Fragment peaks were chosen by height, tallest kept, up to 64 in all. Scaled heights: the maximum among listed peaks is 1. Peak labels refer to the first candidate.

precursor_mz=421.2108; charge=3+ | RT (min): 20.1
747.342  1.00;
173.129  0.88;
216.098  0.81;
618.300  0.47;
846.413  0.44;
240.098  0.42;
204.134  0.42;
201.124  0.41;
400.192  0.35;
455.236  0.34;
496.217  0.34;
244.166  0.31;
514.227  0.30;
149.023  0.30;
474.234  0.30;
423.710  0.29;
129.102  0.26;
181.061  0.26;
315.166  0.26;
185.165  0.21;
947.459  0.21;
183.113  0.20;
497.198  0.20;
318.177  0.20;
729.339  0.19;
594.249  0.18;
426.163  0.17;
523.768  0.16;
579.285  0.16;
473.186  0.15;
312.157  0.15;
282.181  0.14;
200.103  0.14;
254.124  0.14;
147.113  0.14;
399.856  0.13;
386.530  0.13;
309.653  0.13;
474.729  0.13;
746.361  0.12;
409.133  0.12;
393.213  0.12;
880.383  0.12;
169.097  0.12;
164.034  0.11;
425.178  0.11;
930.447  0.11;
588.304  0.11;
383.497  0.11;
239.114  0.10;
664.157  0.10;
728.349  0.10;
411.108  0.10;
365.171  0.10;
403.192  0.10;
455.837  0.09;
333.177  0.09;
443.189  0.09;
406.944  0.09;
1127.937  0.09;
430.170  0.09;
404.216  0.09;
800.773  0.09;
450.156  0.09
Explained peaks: 147.113 y1+ +K, 204.134 y2+ +G, 318.177 y3+ +N, 455.236 y4+ +H, 618.300 y5+ +Y, 309.653 y5++, 747.342 y6+ +E, 846.413 y7+ +V, 423.710 y7++, 947.459 y8+ +T, 474.234 y8++, 523.768 y9++ +V, 216.098 b2+ +SQ, 315.166 b3+ +V, 129.102 y1-H2O+, 729.339 y6-H2O+, 365.171 y6-H2O++, 579.285 y10-NH3++, 173.129 int(VT-CO), 183.113 int(VT-H2O), 201.124 int(VT), 430.170 int(EYH)
Peptide call: SQVTVEYHNGK
Chance of being right: 99%
Modifications: none
Elemental formula: C54H84N16O19
Precursor mass error: +0.6 ppm
Cleavages seen: 9 of 10
Organism: Dehalococcoides mccartyi
Observed mass: 1260.611 Da

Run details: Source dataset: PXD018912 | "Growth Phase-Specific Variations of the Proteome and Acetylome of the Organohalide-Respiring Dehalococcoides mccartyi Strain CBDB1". Origin (species): Dehalococcoides mccartyi CBDB1. Sample conditions: strain: CBDB1; material: cells; medium: carbonate-buffered synthetic medium with acetate, hydrogen and 1,2,3-trichlorobenzene. Proteins were digested with trypsin.